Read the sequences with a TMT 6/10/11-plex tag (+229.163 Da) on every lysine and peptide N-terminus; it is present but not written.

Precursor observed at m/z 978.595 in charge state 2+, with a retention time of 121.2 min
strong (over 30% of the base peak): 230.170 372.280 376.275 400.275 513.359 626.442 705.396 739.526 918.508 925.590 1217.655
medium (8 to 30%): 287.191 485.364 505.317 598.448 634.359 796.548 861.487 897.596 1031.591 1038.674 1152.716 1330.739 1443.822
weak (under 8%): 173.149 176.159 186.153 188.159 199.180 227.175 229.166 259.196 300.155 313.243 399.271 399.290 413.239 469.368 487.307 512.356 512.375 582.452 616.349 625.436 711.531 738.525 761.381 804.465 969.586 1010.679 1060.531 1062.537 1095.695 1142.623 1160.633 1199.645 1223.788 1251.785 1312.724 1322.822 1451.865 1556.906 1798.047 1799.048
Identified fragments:
  626.442 b4
  513.359 b3
  400.275 b2
  230.170 tag ion
  1217.655 y10
  918.508 y7
  925.590 b7
  372.280 a2
  739.526 b5
  376.275 y1
  705.396 y4
  287.191 b1
  505.317 y2
  1330.739 y11
  1031.591 y8
  634.359 y3
  796.548 b6
  485.364 a3
  861.487 y6
  1038.674 b8
  1443.822 y12
  598.448 a4
  897.596 a7
  1152.716 b10
  1160.633 y9
  804.465 y5
  711.531 a5
  1251.785 b11
  1095.695 b9
  1556.906 y13
  259.196 a1
  969.586 precursor-H2O^2+
  1199.645 y10-H2O
  227.175 int. II
  1322.822 b12
  487.307 y2-H2O
  1451.865 b13
  300.155 int. IGE
  616.349 y3-H2O
  1223.788 a11
  1010.679 a8
  1142.623 y9-H2O
  413.239 int. LIGE
  199.180 int. II-CO
  1312.724 y11-H2O
Sequence: GIILIGEIGGVAEEK - 99%
Mods: only the fixed ones
Matched intensity: 95%
Cleavages seen: 14 of 14
Neutral mass: 1955.175 Da
Residues the ladder does not order: none

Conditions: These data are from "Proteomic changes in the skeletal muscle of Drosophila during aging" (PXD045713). Organism of origin: Drosophila melanogaster. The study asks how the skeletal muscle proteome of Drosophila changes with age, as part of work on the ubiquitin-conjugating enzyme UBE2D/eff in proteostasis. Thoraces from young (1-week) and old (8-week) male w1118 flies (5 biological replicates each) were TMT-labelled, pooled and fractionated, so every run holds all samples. Sample conditions: run type: fraction series; strain: w1118; material: thorax (skeletal muscle), male; mixed conditions: age 1 week and 8 weeks; fraction: 1. Cleavage enzyme: trypsin. Spectra were recorded on Orbitrap Fusion using HCD fragmentation.